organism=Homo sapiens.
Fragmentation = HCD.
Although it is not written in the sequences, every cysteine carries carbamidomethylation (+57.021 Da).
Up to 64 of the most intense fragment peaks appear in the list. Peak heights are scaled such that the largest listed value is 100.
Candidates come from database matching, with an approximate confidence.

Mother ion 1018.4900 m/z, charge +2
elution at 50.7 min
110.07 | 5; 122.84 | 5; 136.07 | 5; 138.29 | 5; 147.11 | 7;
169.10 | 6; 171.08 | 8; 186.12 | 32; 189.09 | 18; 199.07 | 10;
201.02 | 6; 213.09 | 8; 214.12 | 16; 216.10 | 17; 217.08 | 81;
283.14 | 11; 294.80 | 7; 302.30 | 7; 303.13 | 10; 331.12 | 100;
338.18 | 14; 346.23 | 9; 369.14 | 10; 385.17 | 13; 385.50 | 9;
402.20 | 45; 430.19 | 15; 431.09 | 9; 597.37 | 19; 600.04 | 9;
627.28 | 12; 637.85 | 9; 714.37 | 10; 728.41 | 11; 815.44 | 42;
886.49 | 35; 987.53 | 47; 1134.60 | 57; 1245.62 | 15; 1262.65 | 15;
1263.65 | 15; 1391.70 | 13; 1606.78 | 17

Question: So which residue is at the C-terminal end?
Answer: K, lysine.

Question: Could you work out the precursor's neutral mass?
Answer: Computed: 2034.965 Da. Method: (m/z − 1.00728) × 2.

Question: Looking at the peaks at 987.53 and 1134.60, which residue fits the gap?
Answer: The step is 147.07; phenylalanine (F) has residue mass 147.07 and matches it.

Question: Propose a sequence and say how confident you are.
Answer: SENVSQEQFTASMSHLLK (99%)

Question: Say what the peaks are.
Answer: 147.11: y1 +K; 597.37: y5; 728.41: y6 +M; 815.44: y7 +S; 886.49: y8 +A; 987.53: y9 +T; 1134.60: y10 +F; 1262.65: y11 +Q; 1391.70: y12 +E; 1606.78: y14 +SQ; 217.08: b2 +SE; 331.12: b3 +N; 430.19: b4 +V; 1245.62: y11-NH3; 199.07: b2-H2O; 627.28: b6-H2O; 189.09: a2; 303.13: a3; 402.20: a4; 186.12: internal NV-CO; 214.12: internal NV; 216.10: internal SQ; 338.18: internal SHL; 110.07: H immonium; 1263.65: y11 M+1

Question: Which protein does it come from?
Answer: MTOR-associated protein MEAK7 (MEAK7, Q6P9B6), residues 83 to 100.

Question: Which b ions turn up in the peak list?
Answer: b2, b3 and b4.